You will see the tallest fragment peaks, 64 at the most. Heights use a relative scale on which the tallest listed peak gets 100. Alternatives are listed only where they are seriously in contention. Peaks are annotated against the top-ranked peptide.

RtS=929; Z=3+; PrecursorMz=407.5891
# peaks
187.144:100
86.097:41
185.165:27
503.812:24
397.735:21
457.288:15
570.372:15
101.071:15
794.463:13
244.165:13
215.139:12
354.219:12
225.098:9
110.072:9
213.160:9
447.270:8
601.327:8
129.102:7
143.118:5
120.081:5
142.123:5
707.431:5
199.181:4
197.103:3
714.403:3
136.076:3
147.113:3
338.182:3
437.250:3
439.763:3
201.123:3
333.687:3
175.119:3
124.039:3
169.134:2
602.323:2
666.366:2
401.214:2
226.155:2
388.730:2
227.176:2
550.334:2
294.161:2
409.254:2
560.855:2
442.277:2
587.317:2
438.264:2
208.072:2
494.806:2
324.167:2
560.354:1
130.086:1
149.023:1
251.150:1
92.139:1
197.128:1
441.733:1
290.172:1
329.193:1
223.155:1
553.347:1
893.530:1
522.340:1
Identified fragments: 86.097 is imm. L/I | 110.072 is imm. H | 129.102 is y1-H2O | 130.086 is y1-NH3 | 147.113 is y1 | 185.165 is LV-CO internal | 187.144 is a2 | 197.103 is SH-CO internal | 197.128 is b2-H2O | 199.181 is IL-CO internal | 213.160 is LV internal | 215.139 is b2 | 223.155 is HL-CO internal | 225.098 is SH internal | 226.155 is y2-H2O | 227.176 is IL internal | 244.165 is y2 | 251.150 is HL internal | 324.167 is VSH internal | 338.182 is SHL internal | 354.219 is y6^2 | 388.730 is y7-H2O^2 | 397.735 is y7^2 | 437.250 is LVSH internal | 438.264 is y8-H2O^2 | 447.270 is y8^2 | 457.288 is y4 | 494.806 is y9-H2O^2 | 503.812 is y9^2 | 553.347 is y5-NH3 | 560.354 is y10^2 | 560.855 is y10^2 M+1 | 570.372 is y5 | 707.431 is y6 | 794.463 is y7 | 893.530 is y8
Candidates:
1. TILVSHLGRPK | near certain
Modifications: none | Chemical formula: C55H97N17O14 | Theoretical neutral mass: 1219.7401 Da | Mass error: +4.4 ppm | Cleavages seen: 9 of 10 | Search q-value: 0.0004 | Neutral mass: 1219.745 Da

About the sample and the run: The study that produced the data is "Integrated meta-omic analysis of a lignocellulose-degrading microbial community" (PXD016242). The sample: organism: SEM1b microbial consortium (Ruminiclostridium thermocellum, Coprothermobacter proteolyticus, Methanothermobacter thermautotrophicus and others); material: cells from culture; medium: spruce cellulose medium; time: 38 h. The digestion used trypsin. Instrument: Q Exactive; fragmentation: HCD.